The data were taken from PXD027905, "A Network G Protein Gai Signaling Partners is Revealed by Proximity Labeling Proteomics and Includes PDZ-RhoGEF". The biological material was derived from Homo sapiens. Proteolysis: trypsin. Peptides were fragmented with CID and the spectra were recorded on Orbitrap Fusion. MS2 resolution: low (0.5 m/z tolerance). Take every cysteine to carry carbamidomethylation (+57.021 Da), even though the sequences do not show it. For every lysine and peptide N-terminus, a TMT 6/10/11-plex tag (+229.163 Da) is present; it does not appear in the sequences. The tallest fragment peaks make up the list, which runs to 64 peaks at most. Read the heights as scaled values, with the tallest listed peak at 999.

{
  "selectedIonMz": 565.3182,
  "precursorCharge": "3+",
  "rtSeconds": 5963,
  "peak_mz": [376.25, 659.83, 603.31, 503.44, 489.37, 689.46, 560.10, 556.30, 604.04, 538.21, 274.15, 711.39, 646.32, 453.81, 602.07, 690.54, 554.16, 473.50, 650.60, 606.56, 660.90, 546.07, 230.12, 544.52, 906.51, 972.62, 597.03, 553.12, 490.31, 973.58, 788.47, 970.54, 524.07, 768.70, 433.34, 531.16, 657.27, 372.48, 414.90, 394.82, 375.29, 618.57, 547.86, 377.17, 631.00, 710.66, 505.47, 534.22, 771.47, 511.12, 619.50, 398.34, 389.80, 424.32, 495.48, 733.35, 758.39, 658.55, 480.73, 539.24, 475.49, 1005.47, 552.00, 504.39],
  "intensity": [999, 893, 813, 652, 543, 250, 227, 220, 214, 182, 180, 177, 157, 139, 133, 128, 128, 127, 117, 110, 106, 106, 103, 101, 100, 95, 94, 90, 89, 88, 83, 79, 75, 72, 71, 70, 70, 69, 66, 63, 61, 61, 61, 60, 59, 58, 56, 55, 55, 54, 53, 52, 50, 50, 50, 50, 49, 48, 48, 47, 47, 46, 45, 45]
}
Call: M(ox)ICQQVEAIK [0.99]
Elemental formula: C67[13C]8H130N16[15N]2O21S2 | Calculated monoisotopic mass: 1692.9308 Da | Precursor error: +1.1 ppm | Explained intensity: 50% | Backbone bonds with an ion: 4 of 9 | Observed mass: 1692.933 Da
Peak labels:
y(1)	376.25
y(5) 2+	394.82
b(5) 2+	453.81
y(2)	489.37
b(6) 2+	503.44
b(8) 2+ or y(8) 2+	603.31
b(9) 2+ or y(9) 2+	659.83
y(4)	689.46
y(4) M+1	690.54
y(5)	788.47
b(5)	906.51
b(6)	1005.47